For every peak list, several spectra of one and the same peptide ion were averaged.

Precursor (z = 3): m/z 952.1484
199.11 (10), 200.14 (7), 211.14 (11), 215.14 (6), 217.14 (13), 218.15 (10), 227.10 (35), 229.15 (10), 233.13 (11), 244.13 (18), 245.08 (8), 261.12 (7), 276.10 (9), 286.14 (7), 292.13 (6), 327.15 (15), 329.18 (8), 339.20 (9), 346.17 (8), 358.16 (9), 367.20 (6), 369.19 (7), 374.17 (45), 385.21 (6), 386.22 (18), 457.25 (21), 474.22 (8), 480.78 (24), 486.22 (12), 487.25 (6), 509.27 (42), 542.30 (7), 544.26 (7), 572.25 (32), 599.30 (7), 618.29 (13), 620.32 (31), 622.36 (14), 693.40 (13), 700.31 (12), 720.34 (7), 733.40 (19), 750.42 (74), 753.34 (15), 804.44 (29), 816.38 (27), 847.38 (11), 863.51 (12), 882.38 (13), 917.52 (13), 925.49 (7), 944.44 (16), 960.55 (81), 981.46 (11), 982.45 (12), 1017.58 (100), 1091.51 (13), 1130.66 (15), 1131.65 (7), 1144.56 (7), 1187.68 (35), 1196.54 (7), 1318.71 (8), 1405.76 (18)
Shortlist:
1. LM(+15.99)PE(+57.02)FWQFPTVSMGLGPIGAIYQAK (moderate)
2. (+57.02)-LM(+15.99)PEFWQFPTVSMGLGPIGAIYQAK (very weak)
Protein match: Pyruvate dehydrogenase E1 component (aceE, P0AFG8)
Residues: 183-207
Protein's organism: Escherichia coli
Marked peaks (top candidate): 199.11: internal PT | 200.14: y2-H2O | 211.14: internal PI | 218.15: y2 | 233.13: a2 | 261.12: b2 | 276.10: internal SMG | 292.13: internal YQ | 329.18: y3-NH3 | 339.20: internal PIGA | 346.17: internal FPT | 367.20: y7-NH3²⁺ | 385.21: internal PTVS | 480.78: y9²⁺ | 509.27: y4 | 622.36: y5 | 693.40: y6 | 750.42: y7 | 863.51: y8 | 925.49: y18²⁺ | 960.55: y9 | 1017.58: y10 | 1130.66: y11 | 1131.65: y11 isotope | 1187.68: y12 | 1405.76: y14

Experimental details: Sample origin: Escherichia coli. Fragmentation method: HCD.